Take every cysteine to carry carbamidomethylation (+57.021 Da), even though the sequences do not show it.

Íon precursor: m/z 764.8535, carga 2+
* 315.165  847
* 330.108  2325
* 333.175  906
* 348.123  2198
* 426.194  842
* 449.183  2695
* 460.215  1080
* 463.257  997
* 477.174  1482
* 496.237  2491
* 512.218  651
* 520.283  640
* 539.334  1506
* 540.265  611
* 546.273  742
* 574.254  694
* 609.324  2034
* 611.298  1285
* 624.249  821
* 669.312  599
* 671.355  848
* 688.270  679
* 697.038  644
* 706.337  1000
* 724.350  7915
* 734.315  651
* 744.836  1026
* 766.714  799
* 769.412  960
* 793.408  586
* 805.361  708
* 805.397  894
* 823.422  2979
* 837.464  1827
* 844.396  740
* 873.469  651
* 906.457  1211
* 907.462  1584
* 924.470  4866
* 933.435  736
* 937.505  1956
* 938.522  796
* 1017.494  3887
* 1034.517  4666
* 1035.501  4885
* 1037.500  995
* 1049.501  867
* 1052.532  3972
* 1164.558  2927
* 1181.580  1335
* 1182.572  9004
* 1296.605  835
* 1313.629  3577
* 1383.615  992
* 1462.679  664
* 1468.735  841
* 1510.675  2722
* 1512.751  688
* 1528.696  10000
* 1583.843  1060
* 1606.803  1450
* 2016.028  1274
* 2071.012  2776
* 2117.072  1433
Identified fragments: no ion series assigned
Leading candidate: unknown
Neutral mass: 1527.692 Da

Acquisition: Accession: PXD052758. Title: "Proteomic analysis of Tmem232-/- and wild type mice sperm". The sample was taken from Mus musculus. Digestion protease: trypsin. The mass spectrometer was timsTOF Pro. Peaks come from MaxQuant's processed lists, in which most multiply charged fragments are given as 1+.